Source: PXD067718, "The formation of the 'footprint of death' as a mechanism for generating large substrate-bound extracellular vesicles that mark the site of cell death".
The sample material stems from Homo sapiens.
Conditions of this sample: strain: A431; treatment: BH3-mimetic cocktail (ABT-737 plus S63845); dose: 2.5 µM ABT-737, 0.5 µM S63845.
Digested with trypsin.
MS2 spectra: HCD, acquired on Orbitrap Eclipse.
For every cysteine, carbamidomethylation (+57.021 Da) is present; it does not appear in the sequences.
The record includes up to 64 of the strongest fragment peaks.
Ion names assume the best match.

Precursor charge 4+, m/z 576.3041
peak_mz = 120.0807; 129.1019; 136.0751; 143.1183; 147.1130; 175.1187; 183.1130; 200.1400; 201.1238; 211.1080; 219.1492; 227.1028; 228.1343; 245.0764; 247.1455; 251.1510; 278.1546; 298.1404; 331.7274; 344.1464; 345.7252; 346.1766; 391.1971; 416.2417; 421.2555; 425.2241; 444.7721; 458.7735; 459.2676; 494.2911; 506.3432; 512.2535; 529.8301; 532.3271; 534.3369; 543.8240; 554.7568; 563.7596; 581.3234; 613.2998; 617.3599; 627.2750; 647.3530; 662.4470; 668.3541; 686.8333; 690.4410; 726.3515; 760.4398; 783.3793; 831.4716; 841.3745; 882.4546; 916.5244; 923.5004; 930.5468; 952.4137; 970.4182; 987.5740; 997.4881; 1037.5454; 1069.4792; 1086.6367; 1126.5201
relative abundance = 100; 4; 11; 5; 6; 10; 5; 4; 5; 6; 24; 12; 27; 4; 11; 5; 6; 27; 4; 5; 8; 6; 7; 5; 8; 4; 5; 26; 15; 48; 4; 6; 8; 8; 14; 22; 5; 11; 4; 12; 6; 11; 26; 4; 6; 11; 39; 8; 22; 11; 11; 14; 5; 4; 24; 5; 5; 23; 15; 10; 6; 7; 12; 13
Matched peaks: y1 +K (147.1130) | y2 +M (278.1546) | y3 +F (425.2241) | y4 +S (512.2535) | y5 +D (627.2750) | y6 +V (726.3515) | y7 +D (841.3745) | y8 +E (970.4182) | y9 +V (1069.4792) | b6 (690.4410) | b6 2+ (345.7252) | b8 +PE (916.5244) | b8 2+ (458.7735) | b9 +A (987.5740) | b9 2+ (494.2911) | b10 +V (1086.6367) | b10 2+ (543.8240) | b11 2+ +F (617.3599) | y1-H2O (129.1019) | y8-H2O (952.4137) | a6 (662.4470) | VF-CO internal (219.1492) | PE internal (227.1028) | ED internal (245.0764) | VF internal (247.1455) | LH internal (251.1510) | PEA internal (298.1404) | VED internal (344.1464) | LHLG internal (421.2555) | immonium F (120.0807)
Top hit: RLHLGIPEAVFVEDVDSFMK (confidence 99%)
Modified residues: none
Explained intensity: 59%
Bonds covered: 13 of 19
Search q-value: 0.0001
Protein match: Prefoldin subunit 3 (VBP1, P61758)
Species: Homo sapiens
Probably co-isolated: LNYLDILMR, 2+, precursor 575.82. Ions: y1 (175.1187) | b2 (228.1343) | b3 (391.1971) | y4 (532.3271) | y5 (647.3530) | y6 (760.4398) | y7 (923.5004) | y8 (1037.5454)